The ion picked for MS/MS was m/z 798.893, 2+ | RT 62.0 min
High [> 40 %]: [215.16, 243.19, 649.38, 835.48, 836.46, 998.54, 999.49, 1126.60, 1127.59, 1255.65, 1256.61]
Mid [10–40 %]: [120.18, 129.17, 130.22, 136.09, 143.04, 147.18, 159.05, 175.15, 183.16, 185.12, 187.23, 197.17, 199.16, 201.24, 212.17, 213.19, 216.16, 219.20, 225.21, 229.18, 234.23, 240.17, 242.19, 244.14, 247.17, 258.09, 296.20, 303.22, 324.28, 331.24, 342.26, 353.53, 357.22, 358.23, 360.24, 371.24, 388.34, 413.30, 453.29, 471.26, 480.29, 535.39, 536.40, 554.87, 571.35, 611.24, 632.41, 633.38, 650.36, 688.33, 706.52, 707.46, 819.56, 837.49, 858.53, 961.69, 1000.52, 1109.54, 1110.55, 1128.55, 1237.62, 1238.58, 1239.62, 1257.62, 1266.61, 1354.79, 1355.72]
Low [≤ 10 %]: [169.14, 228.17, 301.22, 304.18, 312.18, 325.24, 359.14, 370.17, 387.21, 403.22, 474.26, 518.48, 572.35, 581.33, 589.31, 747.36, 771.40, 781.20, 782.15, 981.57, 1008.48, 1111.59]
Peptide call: ELVEQYWNFGGVR
Match confidence: firm
Bonds covered: 10 of 12
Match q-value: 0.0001
Protein match: Xaa-Pro dipeptidase (A0A913XGE0)
Precursor neutral mass: 1595.771 Da
Residues the ladder does not order: E1-L2, G11-V12
Interpreted peaks: 998.54 y8, 835.48 y7, 215.16 a2, 243.19 b2, 1255.65 y10, 999.49 y8 M+1, 1126.60 y9, 1256.61 y10 M+1, 836.46 y7 M+1, 649.38 y6, 1127.59 y9 M+1, 175.15 y1, 136.09 immonium Y, 388.34 y4, 535.39 y5, 650.36 y6 M+1, 1109.54 y9-NH3, 324.28 b3-H2O, 120.18 immonium F, 1354.79 y11, 1110.55 y9-NH3 M+1, 225.21 b2-H2O, 159.05 immonium W, 1355.72 y11 M+1, 342.26 b3, 331.24 y3, 471.26 b4, 371.24 y4-NH3, 536.40 y5 M+1, 453.29 b4-H2O, 632.41 y6-NH3, 1237.62 y10-H2O, 1266.61 b10, 571.35 a5, 581.33 b5-H2O

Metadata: Organism(s): Exaiptasia diaphana. Conditions of this sample: material: host tissue fraction (symbionts removed). The digest was prepared with trypsin. Measured on Orbitrap Fusion Lumos (HCD). The fragment scans are low resolution (about ±0.5 m/z).